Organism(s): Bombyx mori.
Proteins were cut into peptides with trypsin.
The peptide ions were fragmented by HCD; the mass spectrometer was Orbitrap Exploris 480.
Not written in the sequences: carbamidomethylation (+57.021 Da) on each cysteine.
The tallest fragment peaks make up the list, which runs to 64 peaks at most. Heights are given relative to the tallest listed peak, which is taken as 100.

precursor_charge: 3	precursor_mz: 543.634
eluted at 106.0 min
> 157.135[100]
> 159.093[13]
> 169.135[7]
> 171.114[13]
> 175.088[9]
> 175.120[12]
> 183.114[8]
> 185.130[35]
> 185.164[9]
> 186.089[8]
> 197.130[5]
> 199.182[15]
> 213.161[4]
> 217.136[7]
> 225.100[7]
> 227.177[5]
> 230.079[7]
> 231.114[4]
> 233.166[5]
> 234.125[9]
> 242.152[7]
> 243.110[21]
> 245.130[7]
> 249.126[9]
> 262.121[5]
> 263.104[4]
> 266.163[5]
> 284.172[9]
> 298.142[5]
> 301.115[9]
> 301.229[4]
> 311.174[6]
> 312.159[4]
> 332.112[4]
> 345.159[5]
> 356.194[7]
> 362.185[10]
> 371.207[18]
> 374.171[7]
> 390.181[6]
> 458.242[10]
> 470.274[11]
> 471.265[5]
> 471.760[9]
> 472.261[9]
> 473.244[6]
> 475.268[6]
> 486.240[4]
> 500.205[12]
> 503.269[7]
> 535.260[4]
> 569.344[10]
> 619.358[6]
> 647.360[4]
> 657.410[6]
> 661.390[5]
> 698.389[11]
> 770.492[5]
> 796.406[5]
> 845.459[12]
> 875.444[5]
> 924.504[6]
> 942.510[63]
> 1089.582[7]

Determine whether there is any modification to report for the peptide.
None to report.

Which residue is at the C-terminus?
That is lysine (K).

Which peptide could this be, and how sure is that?
1. AILGANFPFEVVSHK (99%)

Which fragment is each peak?
157.14  a2
171.11  internal LG
185.13  b2
186.09  internal AN
199.18  internal IL-CO
217.14  internal FP-CO
225.10  internal SH
227.18  internal IL
234.13  internal NF-CO
242.15  internal LGA
243.11  internal GAN
245.13  internal FP
262.12  internal NF
266.16  y2-H2O
284.17  y2
356.19  internal LGAN
371.21  y3
374.17  internal PFE
390.18  internal GANF
470.27  y4
471.76  y8^2+
472.26  y8^2+ isotope
473.24  internal PFEV
569.34  y5
698.39  y6
845.46  y7
924.50  y8-H2O
942.51  y8
1089.58  y9

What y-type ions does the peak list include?
y2, y3, y4, y5, y6, y7, y8 and y9.

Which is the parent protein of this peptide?
Inosine triphosphate pyrophosphatase (733043, Q1HPH5), residues 21 to 35.

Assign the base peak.
The signal at m/z 157.135 corresponds to a2, namely the first 2 residues (AI), charge 1+, minus CO.